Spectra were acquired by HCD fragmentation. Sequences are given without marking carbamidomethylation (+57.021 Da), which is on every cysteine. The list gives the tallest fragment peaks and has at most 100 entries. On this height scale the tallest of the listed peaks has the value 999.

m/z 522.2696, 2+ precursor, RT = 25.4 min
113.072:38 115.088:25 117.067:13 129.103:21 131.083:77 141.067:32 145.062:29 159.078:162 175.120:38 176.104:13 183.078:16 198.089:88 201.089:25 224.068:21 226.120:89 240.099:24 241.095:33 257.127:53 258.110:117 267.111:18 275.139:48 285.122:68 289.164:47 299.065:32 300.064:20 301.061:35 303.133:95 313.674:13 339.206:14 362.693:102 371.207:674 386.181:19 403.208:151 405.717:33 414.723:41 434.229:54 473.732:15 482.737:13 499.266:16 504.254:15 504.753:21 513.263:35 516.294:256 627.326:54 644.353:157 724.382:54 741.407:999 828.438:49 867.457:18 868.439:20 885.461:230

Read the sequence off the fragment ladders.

With a charge of 2+, the precursor at m/z 522.2696 amounts to 1042.525 Da as a neutral molecule.

In the y series, reading runs from the C-terminus and begins at water plus a proton (19.018):
y1 175.120: +156.102 = R
y2 289.164: +114.044 = N
y3 403.208: +114.044 = N
y4 516.294: +113.086 = L/I
y5 644.353: +128.059 = Q
y6 741.407: +97.054 = P
y7 828.438: +87.031 = S
y8 885.461: +57.023 = G
What is left from the last y ion to MH+: 158.07 = perhaps A + S, or G + T (order unknown)

For the b series, read from the N-terminus and start from a proton (1.007):
b2 159.078: +158.071 = perhaps A + S, or G + T (order unknown)
b4 303.133: +144.055 = perhaps G + S (order unknown)

So far the sequence reads (158.071 Da)GSPQLNNR, with masses in place of the unread parts. Any L could be I.

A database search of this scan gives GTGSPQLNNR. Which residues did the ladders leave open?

- GT: calculated 158.069, observed 158.071
Its calculated mass is 1042.516 Da, and the precursor gives 1042.525.

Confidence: 99%
Marked peaks:
175.120 → y1+
289.164 → y2+
403.208 → y3+
516.294 → y4+
644.353 → y5+
741.407 → y6+
371.207 → y6++
828.438 → y7+
414.723 → y7++
885.461 → y8+
159.078 → b2+
303.133 → b4+
386.181 → y3-NH3+
499.266 → y4-NH3+
627.326 → y5-NH3+
724.382 → y6-NH3+
362.693 → y6-NH3++
405.717 → y7-H2O++
867.457 → y8-H2O+
868.439 → y8-NH3+
434.229 → y8-H2O++
141.067 → b2-H2O+
198.089 → b3-H2O+
285.122 → b4-H2O+
131.083 → a2+
275.139 → a4+
513.263 → p-H2O++
117.067 → int. GS-CO
145.062 → int. GS
226.120 → int. PQ
339.206 → int. PQL